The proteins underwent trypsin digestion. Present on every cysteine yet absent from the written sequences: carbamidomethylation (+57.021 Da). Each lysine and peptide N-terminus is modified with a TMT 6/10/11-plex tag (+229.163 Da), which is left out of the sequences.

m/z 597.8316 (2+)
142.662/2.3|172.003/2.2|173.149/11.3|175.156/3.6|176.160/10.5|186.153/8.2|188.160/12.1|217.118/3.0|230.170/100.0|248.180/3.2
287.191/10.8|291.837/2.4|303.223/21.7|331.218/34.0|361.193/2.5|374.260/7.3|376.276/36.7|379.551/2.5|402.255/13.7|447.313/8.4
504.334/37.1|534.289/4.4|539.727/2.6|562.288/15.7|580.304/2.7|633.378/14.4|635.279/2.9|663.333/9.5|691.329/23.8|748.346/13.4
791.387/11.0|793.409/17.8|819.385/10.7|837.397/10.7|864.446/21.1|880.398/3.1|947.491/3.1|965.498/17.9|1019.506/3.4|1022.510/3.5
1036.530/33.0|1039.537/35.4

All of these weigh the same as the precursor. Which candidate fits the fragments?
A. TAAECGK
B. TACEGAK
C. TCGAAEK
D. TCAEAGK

TACEGAK, choice B. Matched b and y ion counts: 6 for A, 12 for B, 4 for C and 8 for D.

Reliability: firm, 99%
Assigned peaks: [(230.17, "whole tag"), (303.22, "a1"), (331.22, "b1"), (374.26, "a2"), (376.28, "y1"), (402.26, "b2"), (447.31, "y2"), (504.33, "y3"), (534.29, "a3"), (562.29, "b3"), (633.38, "y4"), (663.33, "a4"), (691.33, "b4"), (748.35, "b5"), (791.39, "a6"), (793.41, "y5"), (819.39, "b6"), (864.45, "y6")]